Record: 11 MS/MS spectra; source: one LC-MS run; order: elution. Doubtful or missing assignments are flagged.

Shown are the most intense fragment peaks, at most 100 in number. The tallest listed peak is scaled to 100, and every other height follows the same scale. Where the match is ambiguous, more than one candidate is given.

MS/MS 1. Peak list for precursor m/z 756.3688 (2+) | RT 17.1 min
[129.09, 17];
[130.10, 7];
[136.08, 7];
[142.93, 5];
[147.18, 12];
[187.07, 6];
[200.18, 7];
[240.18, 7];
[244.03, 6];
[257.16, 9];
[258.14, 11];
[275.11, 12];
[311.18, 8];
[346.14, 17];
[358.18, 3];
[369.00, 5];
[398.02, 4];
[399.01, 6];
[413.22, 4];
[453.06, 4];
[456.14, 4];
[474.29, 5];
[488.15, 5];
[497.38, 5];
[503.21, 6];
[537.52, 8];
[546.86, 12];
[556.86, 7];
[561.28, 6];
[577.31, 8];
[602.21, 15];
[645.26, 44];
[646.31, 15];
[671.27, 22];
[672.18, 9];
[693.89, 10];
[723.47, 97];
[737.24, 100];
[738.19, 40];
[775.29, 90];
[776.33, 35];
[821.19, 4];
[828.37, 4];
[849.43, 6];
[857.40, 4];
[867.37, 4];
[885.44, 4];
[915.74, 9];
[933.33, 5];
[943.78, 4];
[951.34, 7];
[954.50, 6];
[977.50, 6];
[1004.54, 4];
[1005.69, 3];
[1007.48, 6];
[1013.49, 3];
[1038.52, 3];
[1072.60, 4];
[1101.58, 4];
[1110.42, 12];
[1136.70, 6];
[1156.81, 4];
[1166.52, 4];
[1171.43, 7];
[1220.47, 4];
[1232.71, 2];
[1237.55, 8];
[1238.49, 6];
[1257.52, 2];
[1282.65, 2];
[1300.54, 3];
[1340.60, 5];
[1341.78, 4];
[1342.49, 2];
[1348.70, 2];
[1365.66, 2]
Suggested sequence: MRSGVAC(diox)TLSQAQK [85%]
Modified residues: dioxidation on C7
Molecular formula: C59H106N20O22S2
Backbone bonds with an ion: 7 of 13
From protein: Large ribosomal subunit protein uL6 (LOC108706570, A0A8J0TZY3)
Taxon: Xenopus laevis
Neutral mass: 1510.723 Da
Peaks accounted for: 129.09 is y1-H2O | 147.18 is y1 | 257.16 is y2-H2O | 258.14 is y2-NH3 | 275.11 is y2 | 346.14 is y3 | 358.18 is b3-NH3 | 474.29 is y4 | 503.21 is a5 | 561.28 is y5 | 602.21 is b6 | 737.24 is b7 | 738.19 is b7 isotope | 775.29 is y7 | 776.33 is y7 isotope | 821.19 is b8-NH3 | 933.33 is b9-H2O | 951.34 is b9 | 1038.52 is b10 | 1166.52 is b11 | 1220.47 is b12-NH3 | 1237.55 is b12 | 1238.49 is b12 isotope | 1365.66 is b13

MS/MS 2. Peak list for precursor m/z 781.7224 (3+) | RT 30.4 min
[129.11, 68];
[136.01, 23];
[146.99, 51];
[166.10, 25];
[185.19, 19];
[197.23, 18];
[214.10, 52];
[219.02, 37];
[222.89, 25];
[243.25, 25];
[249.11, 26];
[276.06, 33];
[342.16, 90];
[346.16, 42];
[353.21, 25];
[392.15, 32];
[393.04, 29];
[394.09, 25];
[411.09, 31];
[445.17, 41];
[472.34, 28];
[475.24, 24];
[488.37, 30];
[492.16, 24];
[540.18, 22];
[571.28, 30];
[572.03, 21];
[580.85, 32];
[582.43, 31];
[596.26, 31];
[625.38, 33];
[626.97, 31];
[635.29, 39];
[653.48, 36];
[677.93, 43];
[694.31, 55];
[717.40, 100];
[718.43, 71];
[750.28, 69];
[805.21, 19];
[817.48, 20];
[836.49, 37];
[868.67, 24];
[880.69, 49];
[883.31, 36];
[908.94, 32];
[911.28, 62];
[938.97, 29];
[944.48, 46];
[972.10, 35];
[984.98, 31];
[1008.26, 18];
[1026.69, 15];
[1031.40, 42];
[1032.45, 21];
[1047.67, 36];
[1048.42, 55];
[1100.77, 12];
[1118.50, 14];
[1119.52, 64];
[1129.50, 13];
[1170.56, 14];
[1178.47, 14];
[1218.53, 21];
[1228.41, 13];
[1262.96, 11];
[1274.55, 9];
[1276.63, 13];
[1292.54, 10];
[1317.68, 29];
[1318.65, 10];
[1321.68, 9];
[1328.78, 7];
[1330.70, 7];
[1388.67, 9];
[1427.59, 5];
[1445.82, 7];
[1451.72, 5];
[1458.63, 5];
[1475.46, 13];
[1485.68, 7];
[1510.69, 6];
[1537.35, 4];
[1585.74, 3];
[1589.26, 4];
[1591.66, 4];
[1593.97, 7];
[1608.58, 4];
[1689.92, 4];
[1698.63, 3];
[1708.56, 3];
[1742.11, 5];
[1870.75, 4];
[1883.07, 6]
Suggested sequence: VNQIQAVNSNDQSGTGFHGLQK picked at isotope +1 [98%]
Modified residues: none
Molecular formula: C98H156N32O35
Backbone bonds with an ion: 9 of 21
Neutral mass: 2342.145 Da (M+1 peak)
Peaks accounted for: 129.11 is y1-H2O | 146.99 is y1 | 214.10 is b2 | 342.16 is b3 | 445.17 is y4 | 571.28 is y11-H2O++ | 582.43 is y5 | 880.69 is y17++ or b17++ | 944.48 is y9 | 1031.40 is y10 | 1032.45 is y10 isotope | 1274.55 is y12 | 1388.67 is y13 | 1427.59 is a14 | 1458.63 is y14-NH3 | 1585.74 is a16 | 1870.75 is y18-NH3

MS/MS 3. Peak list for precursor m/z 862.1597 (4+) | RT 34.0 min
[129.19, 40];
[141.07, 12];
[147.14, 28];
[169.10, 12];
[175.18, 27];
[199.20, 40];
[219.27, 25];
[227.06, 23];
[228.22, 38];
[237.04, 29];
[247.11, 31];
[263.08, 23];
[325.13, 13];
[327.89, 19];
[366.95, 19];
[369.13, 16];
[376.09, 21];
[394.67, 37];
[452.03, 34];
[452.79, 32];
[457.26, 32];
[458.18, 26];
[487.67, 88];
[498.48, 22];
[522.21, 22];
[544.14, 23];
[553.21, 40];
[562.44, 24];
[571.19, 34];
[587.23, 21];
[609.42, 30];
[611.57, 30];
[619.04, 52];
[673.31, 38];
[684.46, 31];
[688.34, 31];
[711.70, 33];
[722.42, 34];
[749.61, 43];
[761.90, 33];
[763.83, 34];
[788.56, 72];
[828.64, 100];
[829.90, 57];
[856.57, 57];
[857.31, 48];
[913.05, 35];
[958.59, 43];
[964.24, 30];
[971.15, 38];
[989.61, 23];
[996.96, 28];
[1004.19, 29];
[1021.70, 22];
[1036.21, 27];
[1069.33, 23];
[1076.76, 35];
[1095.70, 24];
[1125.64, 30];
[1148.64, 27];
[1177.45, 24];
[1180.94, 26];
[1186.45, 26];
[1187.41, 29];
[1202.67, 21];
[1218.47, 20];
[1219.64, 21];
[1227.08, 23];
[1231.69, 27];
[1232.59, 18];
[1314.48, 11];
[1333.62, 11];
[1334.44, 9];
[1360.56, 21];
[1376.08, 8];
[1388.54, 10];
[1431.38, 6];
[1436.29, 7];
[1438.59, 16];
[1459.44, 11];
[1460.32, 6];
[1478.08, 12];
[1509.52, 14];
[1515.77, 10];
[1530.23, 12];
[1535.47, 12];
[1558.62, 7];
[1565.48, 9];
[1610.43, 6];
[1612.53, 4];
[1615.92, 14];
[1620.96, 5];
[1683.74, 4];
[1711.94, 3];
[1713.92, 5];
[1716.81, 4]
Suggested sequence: MDEPAESDSTNVQNNTPVAVNTGDPETDKKIK picked at isotope +1 [85%]
Modified residues: none
Molecular formula: C141H230N40O58S
Backbone bonds with an ion: 14 of 31
Neutral mass: 3444.610 Da (M+1 peak)
Peaks accounted for: 129.19 is y1-H2O | 147.14 is y1 | 247.11 is b2 | 366.95 is y6++ | 376.09 is b3 | 498.48 is y4-H2O | 544.14 is b5 | 673.31 is b6 | 828.64 is y23+++ | 856.57 is y16++ | 958.59 is y8 | 964.24 is y18++ | 1177.45 is b11 | 1186.45 is b23++ | 1231.69 is y11 | 1232.59 is y11 isotope | 1515.77 is y14 | 1535.47 is y29++ | 1711.94 is y16 | 1716.81 is b16-NH3

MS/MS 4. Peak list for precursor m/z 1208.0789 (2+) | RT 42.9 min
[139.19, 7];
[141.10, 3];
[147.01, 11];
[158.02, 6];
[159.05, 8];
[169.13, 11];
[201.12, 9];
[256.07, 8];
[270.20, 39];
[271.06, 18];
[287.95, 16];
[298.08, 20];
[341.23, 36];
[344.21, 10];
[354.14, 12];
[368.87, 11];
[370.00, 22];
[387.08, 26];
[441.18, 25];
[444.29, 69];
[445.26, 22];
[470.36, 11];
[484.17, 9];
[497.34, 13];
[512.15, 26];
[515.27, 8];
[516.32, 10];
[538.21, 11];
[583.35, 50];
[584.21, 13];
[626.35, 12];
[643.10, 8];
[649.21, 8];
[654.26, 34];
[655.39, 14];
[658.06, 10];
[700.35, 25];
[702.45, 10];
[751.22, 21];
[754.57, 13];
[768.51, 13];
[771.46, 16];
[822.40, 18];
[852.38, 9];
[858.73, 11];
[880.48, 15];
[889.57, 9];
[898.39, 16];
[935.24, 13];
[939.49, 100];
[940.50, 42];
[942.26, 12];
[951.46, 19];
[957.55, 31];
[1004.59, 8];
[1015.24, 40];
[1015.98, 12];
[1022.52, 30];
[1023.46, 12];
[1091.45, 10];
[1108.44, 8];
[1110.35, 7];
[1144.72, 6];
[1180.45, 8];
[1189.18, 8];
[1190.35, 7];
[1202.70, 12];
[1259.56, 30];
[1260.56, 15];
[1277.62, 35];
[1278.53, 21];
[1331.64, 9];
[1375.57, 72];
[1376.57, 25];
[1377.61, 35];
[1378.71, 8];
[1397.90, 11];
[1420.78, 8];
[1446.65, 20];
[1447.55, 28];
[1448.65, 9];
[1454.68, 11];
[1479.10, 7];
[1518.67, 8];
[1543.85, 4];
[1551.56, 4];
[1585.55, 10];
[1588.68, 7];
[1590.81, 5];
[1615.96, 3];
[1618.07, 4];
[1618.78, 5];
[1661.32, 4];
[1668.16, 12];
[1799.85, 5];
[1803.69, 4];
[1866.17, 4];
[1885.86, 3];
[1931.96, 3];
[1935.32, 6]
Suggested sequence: LSSVPSGGAAAAAPAST(ph)PAAGGAAPAEK [95%]
Modified residues: phosphorylation on T17
Molecular formula: C99H164N29O39P
Backbone bonds with an ion: 14 of 27
From protein: Large ribosomal subunit protein P2 (rplp2l.S, A4FVF5)
Taxon: Xenopus laevis
Neutral mass: 2414.143 Da
Peaks accounted for: 147.01 is y1 | 201.12 is b2 | 270.20 is b3-H2O | 387.08 is b4 | 444.29 is y4 | 445.26 is y4 isotope | 484.17 is b5 | 497.34 is y5-H2O | 515.27 is y5 | 626.35 is y7-NH3 | 700.35 is y8 | 771.46 is y9 | 880.48 is b11-H2O | 898.39 is b11 | 939.49 is y11 | 940.50 is y11 isotope | 951.46 is b12-H2O | 957.55 is y23-H2O++ | 1015.24 is y24++ | 1022.52 is y12-H3PO4 or b13-H2O | 1277.62 is y15-H3PO4 | 1278.53 is y14 | 1375.57 is y15 | 1376.57 is y15 isotope | 1446.65 is y16 | 1588.68 is y18 | 1931.96 is y23

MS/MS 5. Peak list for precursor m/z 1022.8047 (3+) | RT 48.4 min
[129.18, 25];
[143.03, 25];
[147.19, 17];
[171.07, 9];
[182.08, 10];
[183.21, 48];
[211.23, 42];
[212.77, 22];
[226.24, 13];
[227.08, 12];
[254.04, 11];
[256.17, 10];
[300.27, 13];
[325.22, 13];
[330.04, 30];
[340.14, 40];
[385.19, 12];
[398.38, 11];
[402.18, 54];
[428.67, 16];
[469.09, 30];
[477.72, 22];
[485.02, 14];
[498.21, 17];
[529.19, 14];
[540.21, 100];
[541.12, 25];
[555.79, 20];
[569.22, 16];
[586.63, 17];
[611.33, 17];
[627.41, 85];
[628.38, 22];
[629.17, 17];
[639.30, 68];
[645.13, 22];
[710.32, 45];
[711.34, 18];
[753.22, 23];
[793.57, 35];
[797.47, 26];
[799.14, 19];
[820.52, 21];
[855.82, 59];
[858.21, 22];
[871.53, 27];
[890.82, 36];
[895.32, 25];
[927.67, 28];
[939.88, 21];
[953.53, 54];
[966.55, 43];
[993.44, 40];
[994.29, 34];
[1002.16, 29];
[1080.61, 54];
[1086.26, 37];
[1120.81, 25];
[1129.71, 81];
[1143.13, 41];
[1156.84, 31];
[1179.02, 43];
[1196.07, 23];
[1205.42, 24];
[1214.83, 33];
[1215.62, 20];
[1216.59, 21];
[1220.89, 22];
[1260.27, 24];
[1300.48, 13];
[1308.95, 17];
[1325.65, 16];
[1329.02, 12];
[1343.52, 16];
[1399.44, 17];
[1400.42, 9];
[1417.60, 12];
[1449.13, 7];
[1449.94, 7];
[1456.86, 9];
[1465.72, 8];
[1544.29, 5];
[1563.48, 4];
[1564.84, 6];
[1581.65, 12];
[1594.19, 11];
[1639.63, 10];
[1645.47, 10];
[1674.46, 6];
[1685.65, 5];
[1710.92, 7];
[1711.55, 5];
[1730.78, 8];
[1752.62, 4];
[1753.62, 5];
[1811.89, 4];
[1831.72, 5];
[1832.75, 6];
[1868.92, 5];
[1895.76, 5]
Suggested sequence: AVPIEEAVSSSTGEAGPSCSSS(ph)PTKPQPASK [60%] / AVPIEEAVSSSTGEAGPS(ph)CSSSPTKPQPASK [15%] / AVPIEEAVSSSTGEAGPSCSS(ph)SPTKPQPASK [10%] / AVPIEEAVSSSTGEAGPSCS(ph)SSPTKPQPASK [10%]
From protein: Protein phosphatase 1G (ppm1g.S, Q7ZYR7)
Taxon: Xenopus laevis
Neutral mass: 3065.392 Da
Peaks accounted for, taking the likeliest candidate: 143.03 is a2 | 147.19 is y1 | 171.07 is b2 | 385.19 is y4-NH3 | 402.18 is y4 | 428.67 is y8++ | 611.33 is a6 | 627.41 is y6 | 628.38 is y6 isotope | 639.30 is b6 | 710.32 is b7 | 711.34 is b7 isotope | 855.82 is y17++ | 953.53 is y9 | 993.44 is y21-H3PO4++ or y30-H2O+++ | 1080.61 is y23-H3PO4++ | 1086.26 is y22++ | 1129.71 is y23++ | 1156.84 is b24++ | 1179.02 is y24++ | 1214.83 is y25++ | 1220.89 is b25++ | 1260.27 is b26-H2O++ | 1343.52 is y27++ | 1417.60 is b29++ | 1581.65 is y15 | 1895.76 is y19

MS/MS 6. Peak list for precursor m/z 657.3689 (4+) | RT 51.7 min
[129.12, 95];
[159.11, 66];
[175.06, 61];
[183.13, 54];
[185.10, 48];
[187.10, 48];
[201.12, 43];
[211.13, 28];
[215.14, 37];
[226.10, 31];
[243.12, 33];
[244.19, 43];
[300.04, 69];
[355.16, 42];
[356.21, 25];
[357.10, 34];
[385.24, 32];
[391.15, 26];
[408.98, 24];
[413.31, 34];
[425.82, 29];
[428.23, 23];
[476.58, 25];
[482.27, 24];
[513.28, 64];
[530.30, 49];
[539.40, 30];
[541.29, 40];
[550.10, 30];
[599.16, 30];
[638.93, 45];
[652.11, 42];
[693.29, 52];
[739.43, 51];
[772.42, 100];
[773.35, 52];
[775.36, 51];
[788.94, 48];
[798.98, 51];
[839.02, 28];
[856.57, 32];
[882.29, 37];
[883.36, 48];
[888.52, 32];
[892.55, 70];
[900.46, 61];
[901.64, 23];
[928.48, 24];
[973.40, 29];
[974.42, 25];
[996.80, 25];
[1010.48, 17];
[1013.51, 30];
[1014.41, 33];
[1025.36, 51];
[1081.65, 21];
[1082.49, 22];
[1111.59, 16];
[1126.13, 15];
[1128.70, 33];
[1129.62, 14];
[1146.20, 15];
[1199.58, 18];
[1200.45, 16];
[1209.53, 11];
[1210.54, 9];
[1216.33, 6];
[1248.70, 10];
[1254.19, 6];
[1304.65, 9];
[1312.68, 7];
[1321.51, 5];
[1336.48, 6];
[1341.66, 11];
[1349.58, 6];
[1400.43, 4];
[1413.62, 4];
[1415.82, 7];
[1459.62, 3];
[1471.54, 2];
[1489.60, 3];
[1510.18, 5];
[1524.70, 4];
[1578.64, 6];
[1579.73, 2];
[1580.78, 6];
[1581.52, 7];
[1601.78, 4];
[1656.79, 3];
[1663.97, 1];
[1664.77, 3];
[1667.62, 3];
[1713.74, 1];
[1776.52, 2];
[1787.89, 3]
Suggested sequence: not identified
Neutral mass: 2625.446 Da

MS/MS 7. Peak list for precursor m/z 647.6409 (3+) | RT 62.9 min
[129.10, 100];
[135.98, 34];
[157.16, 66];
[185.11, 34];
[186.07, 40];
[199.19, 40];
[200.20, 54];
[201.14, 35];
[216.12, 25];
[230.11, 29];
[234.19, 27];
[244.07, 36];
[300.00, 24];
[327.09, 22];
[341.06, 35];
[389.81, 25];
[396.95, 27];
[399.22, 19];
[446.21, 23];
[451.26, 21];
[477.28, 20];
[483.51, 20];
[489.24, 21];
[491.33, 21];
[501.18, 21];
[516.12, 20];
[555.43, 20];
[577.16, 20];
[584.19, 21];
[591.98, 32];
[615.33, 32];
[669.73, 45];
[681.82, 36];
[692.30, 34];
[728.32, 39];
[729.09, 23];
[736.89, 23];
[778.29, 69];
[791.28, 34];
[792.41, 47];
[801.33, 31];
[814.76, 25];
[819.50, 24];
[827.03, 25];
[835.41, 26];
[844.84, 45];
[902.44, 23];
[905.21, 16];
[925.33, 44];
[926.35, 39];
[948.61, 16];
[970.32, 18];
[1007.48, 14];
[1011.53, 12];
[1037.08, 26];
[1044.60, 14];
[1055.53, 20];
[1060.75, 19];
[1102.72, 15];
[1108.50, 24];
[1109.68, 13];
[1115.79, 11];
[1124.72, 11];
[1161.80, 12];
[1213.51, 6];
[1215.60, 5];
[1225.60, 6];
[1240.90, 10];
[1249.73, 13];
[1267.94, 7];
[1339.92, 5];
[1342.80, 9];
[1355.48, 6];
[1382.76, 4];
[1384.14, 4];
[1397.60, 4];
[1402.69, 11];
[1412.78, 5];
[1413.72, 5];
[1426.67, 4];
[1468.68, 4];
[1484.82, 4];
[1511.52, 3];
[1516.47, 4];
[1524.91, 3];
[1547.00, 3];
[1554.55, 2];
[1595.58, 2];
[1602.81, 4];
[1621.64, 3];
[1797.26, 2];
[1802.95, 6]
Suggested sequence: SQSPQTAAMIFSVDSDAGK picked at isotope +1 [99%]
Modified residues: none
Molecular formula: C81H130N22O31S
Backbone bonds with an ion: 9 of 18
Neutral mass: 1939.901 Da (M+1 peak)
Peaks accounted for: 129.10 is y1-H2O | 186.07 is y2-H2O | 216.12 is b2 | 389.81 is y8++ | 477.28 is y5 | 591.98 is y6 | 778.29 is y8 | 819.50 is y16++ | 902.44 is b9 | 925.33 is y9 | 1249.73 is b12 | 1412.78 is y14 | 1413.72 is y14 isotope

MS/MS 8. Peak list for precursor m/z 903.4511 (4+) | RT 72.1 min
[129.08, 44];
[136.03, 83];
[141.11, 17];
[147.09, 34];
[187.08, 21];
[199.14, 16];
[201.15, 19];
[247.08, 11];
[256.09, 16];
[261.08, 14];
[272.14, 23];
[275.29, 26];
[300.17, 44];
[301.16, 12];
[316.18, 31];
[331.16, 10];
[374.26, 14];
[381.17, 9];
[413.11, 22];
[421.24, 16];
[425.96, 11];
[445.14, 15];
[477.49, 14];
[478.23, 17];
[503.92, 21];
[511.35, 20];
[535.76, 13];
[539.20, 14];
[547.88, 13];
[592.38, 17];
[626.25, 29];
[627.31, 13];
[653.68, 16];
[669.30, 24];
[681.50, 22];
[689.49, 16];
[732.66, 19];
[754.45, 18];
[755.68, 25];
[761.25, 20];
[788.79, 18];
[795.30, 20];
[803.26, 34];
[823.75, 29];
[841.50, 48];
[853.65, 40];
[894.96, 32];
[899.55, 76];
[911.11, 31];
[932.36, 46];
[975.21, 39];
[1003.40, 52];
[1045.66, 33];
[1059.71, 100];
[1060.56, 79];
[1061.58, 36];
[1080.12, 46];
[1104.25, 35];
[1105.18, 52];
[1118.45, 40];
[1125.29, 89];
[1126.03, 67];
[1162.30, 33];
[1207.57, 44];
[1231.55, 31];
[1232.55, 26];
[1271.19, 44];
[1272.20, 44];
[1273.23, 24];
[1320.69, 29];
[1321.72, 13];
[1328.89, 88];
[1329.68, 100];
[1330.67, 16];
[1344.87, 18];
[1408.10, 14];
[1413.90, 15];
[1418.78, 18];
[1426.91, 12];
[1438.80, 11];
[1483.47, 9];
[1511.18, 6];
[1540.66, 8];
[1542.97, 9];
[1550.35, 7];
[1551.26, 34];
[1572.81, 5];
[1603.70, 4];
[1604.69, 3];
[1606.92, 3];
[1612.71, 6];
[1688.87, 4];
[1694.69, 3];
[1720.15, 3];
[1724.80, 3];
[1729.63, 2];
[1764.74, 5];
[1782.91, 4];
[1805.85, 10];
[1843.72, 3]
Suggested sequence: LWLFGYDEQRRPLTVENMYEDISQDHVKK picked at isotope +1 [98%]
Modified residues: none
Molecular formula: C162H245N43O49S
Backbone bonds with an ion: 14 of 28
From protein: Ubiquitin-like-conjugating enzyme ATG3 (XELAEV_18014721mg, A0A974DJA4)
Taxon: Xenopus laevis
Neutral mass: 3609.775 Da (M+1 peak)
Peaks accounted for: 129.08 is y1-H2O | 136.03 is imm. Y | 147.09 is y1 | 256.09 is y4++ | 272.14 is a2 | 275.29 is y2 | 300.17 is b2 | 374.26 is y3 | 413.11 is b3 | 421.24 is y7++ | 511.35 is y4 | 626.25 is y5 | 627.31 is y5 isotope | 681.50 is y11++ | 754.45 is y6 | 841.50 is y7 | 1059.71 is b17++ | 1104.25 is y27+++ | 1125.29 is b18++ | 1271.19 is b20++ | 1328.89 is b21++ | 1550.35 is b25++ | 1606.92 is y13

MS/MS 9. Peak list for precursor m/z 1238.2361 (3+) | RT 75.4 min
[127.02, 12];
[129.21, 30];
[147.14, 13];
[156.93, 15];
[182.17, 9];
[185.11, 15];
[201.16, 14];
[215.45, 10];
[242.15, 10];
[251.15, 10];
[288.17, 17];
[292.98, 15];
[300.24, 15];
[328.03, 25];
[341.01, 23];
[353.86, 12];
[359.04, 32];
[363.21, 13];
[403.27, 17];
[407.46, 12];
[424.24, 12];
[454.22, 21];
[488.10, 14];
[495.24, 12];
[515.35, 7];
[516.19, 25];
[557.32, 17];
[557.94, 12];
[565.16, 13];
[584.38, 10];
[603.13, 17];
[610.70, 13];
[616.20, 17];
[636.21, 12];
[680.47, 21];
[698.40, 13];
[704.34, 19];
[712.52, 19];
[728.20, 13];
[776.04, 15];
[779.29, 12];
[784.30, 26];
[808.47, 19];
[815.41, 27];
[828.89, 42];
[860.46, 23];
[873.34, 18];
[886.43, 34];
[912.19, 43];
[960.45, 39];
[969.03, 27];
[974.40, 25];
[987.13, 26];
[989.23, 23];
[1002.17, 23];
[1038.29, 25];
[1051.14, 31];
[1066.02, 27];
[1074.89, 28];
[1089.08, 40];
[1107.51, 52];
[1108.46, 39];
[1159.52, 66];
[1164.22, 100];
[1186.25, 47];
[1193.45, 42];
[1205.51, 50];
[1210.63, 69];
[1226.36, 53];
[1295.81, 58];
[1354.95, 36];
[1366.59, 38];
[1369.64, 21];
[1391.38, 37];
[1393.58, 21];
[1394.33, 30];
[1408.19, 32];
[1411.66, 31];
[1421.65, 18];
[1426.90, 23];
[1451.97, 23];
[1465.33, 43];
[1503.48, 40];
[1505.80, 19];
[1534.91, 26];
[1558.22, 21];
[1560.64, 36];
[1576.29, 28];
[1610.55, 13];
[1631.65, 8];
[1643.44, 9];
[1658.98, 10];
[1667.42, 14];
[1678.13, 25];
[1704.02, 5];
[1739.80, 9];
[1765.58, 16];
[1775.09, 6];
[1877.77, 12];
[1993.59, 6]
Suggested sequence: IADKELTDRNWDQEEEEEDAGMFSVASQEVLK picked at isotope +1 [80%]
Neutral mass: 3711.686 Da (M+1 peak)
Peaks accounted for: 147.14 is y1 | 185.11 is b2 | 242.15 is y2-H2O | 359.04 is y3 | 488.10 is y4 | 557.32 is b5 | 616.20 is y5 | 873.34 is y8 | 886.43 is b8 | 960.45 is y9 | 987.13 is b16++ | 1051.14 is b17++ | 1107.51 is y10 | 1108.46 is y10 isotope | 1366.59 is y13 | 1610.55 is y15 | 1739.80 is y16 | 1775.09 is b31-NH3++

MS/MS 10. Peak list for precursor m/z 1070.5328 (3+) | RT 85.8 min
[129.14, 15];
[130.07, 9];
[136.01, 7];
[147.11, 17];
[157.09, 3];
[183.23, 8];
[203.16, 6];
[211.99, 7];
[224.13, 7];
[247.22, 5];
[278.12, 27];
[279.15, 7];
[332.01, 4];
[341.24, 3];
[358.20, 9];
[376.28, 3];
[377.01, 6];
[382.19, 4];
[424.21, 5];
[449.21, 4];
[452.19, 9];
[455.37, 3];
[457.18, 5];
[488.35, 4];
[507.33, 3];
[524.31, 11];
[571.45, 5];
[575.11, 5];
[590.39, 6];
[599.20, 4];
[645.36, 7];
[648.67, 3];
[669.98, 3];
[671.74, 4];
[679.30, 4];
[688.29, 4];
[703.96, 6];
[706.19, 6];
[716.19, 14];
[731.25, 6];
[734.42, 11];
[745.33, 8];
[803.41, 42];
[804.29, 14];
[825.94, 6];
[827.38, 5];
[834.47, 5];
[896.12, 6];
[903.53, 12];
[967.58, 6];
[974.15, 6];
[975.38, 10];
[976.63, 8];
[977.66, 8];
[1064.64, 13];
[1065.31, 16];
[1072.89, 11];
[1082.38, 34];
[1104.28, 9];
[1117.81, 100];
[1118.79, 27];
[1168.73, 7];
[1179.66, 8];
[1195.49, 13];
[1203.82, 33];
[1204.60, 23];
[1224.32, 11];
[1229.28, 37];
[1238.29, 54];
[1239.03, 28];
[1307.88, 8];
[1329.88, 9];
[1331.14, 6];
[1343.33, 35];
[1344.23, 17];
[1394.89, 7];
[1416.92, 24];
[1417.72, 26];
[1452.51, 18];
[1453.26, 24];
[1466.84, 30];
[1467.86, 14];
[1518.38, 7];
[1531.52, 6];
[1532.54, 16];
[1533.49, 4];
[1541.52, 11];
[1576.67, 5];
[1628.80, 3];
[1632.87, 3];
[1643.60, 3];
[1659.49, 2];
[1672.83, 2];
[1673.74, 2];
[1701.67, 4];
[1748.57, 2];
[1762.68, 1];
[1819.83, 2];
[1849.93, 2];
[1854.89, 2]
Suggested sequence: MAERAEDFPNLFRQ(deam)VQTEAPGSPIFVMK [75%] / MAERAEDFPNLFRQVQ(deam)TEAPGSPIFVMK [10%]
From protein: acetyl-CoA carboxylase (LOC108715603, A0A1L8HZX3)
Taxon: Xenopus laevis
Neutral mass: 3208.577 Da
Peaks accounted for, taking the likeliest candidate: 129.14 is y1-H2O | 147.11 is y1 | 203.16 is b2 | 278.12 is y2 | 332.01 is b3 | 507.33 is y4-NH3 | 524.31 is y4 | 688.29 is b6 | 734.42 is y6 | 803.41 is b7 or y21+++ | 903.53 is b15++ | 967.58 is b16++ | 975.38 is y9 | 1064.64 is precursor-H2O+++ | 1082.38 is y19++ or b18++ | 1117.81 is b19++ | 1203.82 is y21++ | 1238.29 is b22++ | 1343.33 is b24++ | 1466.84 is b26++ | 1532.54 is b27++ | 1632.87 is y15

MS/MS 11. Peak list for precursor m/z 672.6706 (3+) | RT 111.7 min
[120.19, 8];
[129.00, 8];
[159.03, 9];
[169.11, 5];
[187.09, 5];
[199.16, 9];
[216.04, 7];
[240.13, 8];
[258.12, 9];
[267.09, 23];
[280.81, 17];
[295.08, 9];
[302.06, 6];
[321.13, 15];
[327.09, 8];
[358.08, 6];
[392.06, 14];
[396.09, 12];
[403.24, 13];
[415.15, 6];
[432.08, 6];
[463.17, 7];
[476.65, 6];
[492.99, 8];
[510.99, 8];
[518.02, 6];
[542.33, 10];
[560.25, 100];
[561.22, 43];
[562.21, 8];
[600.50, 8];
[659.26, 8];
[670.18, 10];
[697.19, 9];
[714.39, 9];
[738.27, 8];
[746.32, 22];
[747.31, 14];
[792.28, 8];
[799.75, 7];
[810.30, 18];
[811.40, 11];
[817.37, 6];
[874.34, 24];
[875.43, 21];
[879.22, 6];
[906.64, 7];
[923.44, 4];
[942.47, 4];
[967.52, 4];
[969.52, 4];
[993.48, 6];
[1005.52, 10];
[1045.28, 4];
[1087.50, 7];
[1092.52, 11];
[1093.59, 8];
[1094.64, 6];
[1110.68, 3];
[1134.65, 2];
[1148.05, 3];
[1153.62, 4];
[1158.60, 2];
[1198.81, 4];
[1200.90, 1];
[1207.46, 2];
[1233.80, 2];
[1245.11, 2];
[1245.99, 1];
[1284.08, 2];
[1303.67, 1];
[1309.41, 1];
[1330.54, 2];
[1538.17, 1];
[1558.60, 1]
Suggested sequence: FFTDWIISMGASVPAASSK picked at isotope +1 [99%]
Modified residues: none
Molecular formula: C93H139N21O27S
Backbone bonds with an ion: 13 of 18
From protein: STI1 domain-containing protein (XELAEV_18023555mg, A0A974D4C8)
Taxon: Xenopus laevis
Neutral mass: 2014.990 Da (M+1 peak)
Peaks accounted for: 129.00 is y1-H2O | 159.03 is imm. W | 216.04 is y2-H2O | 267.09 is a2 | 280.81 is y6++ | 295.08 is b2 | 321.13 is y3 | 392.06 is y4 | 396.09 is b3 | 463.17 is y5 | 560.25 is y6 | 561.22 is y6 isotope | 659.26 is y7 | 670.18 is b12-H2O++ or b12-NH3++ | 697.19 is b5 | 746.32 is y8 | 747.31 is y8 isotope | 792.28 is b6-H2O | 810.30 is b6 or y16++ | 817.37 is y9 | 874.34 is y10 | 923.44 is b7 | 1005.52 is y11 | 1092.52 is y12 | 1093.59 is y12 isotope

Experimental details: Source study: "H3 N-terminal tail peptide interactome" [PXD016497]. The biological source of the sample is Xenopus laevis. Sample conditions: material: egg extract; extract: biotinylated H3.3 N-terminal tail peptide pull-down, streptavidin beads. Digestion enzyme: trypsin. Instrument: Orbitrap Fusion (fragmentation by HCD). Fragment tolerance: 0.5 m/z.